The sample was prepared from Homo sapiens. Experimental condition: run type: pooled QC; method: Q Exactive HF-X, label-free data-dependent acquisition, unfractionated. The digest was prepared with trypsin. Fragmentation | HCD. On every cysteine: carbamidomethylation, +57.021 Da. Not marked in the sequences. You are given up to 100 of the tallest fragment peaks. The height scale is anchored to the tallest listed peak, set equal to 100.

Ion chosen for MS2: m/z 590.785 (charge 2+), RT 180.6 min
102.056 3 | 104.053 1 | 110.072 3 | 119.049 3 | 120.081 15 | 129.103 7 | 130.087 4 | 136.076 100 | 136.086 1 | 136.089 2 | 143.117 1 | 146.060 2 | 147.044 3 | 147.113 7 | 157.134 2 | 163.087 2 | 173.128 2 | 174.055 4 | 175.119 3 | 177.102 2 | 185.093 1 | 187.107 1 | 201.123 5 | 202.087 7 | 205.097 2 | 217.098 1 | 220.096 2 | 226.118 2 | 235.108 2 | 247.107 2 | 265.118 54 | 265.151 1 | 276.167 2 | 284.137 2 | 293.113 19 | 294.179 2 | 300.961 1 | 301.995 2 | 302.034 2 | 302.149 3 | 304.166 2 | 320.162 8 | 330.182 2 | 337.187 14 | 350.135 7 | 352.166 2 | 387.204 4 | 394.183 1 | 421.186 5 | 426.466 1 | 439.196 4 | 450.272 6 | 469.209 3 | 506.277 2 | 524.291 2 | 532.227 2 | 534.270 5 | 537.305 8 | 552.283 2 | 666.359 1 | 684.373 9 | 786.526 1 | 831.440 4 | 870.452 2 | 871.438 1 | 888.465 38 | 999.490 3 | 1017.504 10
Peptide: YEGFFSLW(kyn)K (90%)
Modifications: oxidation to kynurenine on W8
Molecular formula: C59H77N11O15
Calculated mass: 1179.5601 Da
Bond coverage: 8 of 8
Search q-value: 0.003
Protein match: Mitochondrial 2-oxoglutarate/malate carrier protein (SLC25A11, Q02978)
Observed mass: 1179.555 Da
Explained peaks: imm(Y) = 136.08; a(2) = 265.12; y(7) = 888.47; b(2) = 293.11; imm(F) = 120.08; y(2) = 337.19; y(8) = 1017.50; y(5) = 684.37; y(4) = 537.31; y(2)-NH3 = 320.16; y(1) = 147.11; b(3) = 350.14; y(1)-H2O = 129.10; y(3) = 450.27; int(SL) = 201.12; int(GFFS) = 439.20; y(1)-NH3 = 130.09; y(6) = 831.44; y(8)-H2O = 999.49; imm(E) = 102.06; y(7)-H2O = 870.45; int(GF) = 205.10; int(LW(kyn)) = 304.17; int(GFF) = 352.17; int(SL-CO) = 173.13; int(FS) = 235.11; int(GF-CO) = 177.10; int(FS-H2O) = 217.10; y(5)-H2O = 666.36; y(7)-NH3 = 871.44